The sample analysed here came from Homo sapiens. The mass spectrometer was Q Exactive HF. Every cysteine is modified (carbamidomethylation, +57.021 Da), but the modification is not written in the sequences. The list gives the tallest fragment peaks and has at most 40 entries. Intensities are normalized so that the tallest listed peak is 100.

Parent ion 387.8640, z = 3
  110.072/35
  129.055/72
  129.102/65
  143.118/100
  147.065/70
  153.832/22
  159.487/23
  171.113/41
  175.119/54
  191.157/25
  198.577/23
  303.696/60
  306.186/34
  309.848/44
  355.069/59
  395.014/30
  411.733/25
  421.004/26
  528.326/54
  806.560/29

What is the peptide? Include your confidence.
GLAPNT(ph)PGKAR (prob. 99%)

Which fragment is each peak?
143.118 [a2] | 171.113 [b2] | 175.119 [y1] | 306.186 [y6-H3PO4(2+)] | 411.733 [y8-H3PO4(2+)] | 528.326 [y5]

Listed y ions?
y1 and y5.

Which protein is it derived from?
Protein regulator of cytokinesis 1 (PRC1, O43663), residues 476 to 486.

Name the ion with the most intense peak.
m/z 143.118 is assigned as a2, that is, the first 2 residues (GL), charge 1+, minus CO.

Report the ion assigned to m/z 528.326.
The ion at m/z 528.326 is y5, corresponding to the last 5 residues (PGKAR), charge 1+.